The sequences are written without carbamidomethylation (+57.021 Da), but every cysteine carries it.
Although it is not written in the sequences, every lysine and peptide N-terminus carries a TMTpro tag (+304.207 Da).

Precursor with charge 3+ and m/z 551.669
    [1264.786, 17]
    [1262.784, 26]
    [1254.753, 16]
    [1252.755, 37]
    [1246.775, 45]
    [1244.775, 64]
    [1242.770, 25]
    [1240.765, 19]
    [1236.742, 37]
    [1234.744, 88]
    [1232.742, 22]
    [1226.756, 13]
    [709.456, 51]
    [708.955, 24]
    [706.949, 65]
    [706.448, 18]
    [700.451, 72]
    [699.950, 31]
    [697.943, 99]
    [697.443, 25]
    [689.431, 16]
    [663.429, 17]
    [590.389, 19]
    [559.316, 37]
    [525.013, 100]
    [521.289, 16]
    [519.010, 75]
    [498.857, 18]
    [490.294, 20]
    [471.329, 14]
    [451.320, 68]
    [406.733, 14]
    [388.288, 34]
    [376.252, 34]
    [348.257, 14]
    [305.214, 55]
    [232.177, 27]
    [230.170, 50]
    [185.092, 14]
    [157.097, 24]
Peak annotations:
y1 +K	451.320
y3 2+ +LK	498.857
b1 +A	376.252
b3 +GG	490.294
y6-H3PO4 2+	590.389
b4-H3PO4	559.316
a1	348.257
precursor-H3PO4 3+	519.010
cleaved tag	305.214
Peptide candidates:
* AGGS[Phospho]LKK (99%)
Modifications: phosphorylation on S4
Chemical formula: C52[13C]21H129N12[15N]6O21P
Theoretical neutral mass: 1651.9844 Da
Intensity explained: 23%
Bonds covered: 4 of 6
Neutral mass: 1651.985 Da
Order taken from the database: L5-K6

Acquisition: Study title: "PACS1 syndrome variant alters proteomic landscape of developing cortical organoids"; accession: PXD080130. The sample was obtained from Homo sapiens. Sample conditions: material: cortical organoids. Digested with trypsin. The mass spectrometer used was Orbitrap Fusion Lumos, with HCD as the fragmentation method.